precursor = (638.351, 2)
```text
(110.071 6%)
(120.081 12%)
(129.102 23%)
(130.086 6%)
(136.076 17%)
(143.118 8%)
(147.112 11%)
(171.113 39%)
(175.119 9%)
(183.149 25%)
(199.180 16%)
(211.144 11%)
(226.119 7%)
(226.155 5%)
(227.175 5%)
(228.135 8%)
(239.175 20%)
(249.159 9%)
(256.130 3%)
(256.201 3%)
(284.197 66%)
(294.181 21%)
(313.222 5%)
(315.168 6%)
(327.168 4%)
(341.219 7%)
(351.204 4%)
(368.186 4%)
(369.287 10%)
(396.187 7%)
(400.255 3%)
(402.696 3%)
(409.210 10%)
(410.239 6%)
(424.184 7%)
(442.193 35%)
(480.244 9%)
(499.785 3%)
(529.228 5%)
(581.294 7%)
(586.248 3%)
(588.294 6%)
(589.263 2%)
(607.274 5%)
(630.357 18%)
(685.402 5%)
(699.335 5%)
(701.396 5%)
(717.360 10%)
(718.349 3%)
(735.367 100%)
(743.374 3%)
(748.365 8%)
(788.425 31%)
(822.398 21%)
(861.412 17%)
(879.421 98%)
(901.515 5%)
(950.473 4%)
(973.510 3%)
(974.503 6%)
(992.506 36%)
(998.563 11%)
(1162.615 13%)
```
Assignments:
| m/z | ion |
|---|---|
| 147.112 | y1 |
| 294.181 | y2 |
| 409.210 | y3 |
| 480.244 | y4 |
| 581.294 | y5 |
| 735.367 | y7 |
| 368.186 | y7²⁺ |
| 822.398 | y8 |
| 879.421 | y9 |
| 992.506 | y10 |
| 1162.615 | y12 |
| 171.113 | b2 |
| 284.197 | b3 |
| 129.102 | y1-H2O |
| 130.086 | y1-NH3 |
| 717.360 | y7-H2O |
| 402.696 | y8-H2O²⁺ |
| 861.412 | y9-H2O |
| 974.503 | y10-H2O |
| 143.118 | a2 |
| 256.201 | a3 |
| 199.180 | int. LI-CO |
| 227.175 | int. LI |
| 256.130 | int. PGT |
| 327.168 | int. PGTA |
| 341.219 | int. GLIG |
| 442.193 | int. PGTAD |
| 589.263 | int. PGTADF |
| 120.081 | imm F |
Peptide candidates:
1) IGLIGSPGTADFK: 99%
Modifications: none
Calculated monoisotopic mass: 1274.6871 Da
Intensity explained: 68%
Neutral mass: 1274.687 Da

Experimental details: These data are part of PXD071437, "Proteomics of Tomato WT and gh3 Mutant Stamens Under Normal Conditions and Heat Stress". Origin (species): Solanum lycopersicum. Sample details: strain: Micro-Tom; material: stamens from 10 mm floral buds. The sample was digested using trypsin. The peptides were measured on Q Exactive.